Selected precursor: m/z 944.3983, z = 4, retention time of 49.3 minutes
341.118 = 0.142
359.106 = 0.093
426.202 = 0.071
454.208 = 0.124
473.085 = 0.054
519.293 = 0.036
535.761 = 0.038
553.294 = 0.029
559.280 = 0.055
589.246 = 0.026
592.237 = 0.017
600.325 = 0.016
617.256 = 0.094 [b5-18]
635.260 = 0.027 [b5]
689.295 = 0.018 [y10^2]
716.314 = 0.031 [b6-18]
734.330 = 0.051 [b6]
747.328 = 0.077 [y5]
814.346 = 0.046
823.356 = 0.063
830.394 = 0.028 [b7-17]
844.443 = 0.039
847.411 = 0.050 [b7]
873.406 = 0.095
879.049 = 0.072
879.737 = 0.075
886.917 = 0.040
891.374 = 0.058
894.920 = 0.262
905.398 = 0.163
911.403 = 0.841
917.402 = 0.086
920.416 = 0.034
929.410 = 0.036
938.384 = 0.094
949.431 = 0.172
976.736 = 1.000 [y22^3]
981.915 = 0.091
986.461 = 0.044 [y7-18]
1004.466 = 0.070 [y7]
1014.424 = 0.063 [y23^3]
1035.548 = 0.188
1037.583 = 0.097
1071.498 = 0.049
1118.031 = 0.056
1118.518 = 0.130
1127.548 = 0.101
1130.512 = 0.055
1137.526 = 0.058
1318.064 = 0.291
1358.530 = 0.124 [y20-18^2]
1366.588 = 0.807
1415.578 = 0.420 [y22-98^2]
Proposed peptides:
#1 ENDLYVLPPLQEEEKHS(+79.97)S(+79.97)EEEDEKEWQER - 0.60
Neutral mass: 3773.564 Da

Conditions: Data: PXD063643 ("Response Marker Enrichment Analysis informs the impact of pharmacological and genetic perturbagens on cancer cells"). The sample was prepared from Homo sapiens. Sample details: strain: P31/FUJ; material: acute myeloid leukaemia cell line cells; health: acute myeloid leukaemia; treatment: cytarabine; dose: 2 µM; time: 2 h; extract: phosphopeptide enrichment (TiO2). The protease used was trypsin. Recorded on Q Exactive.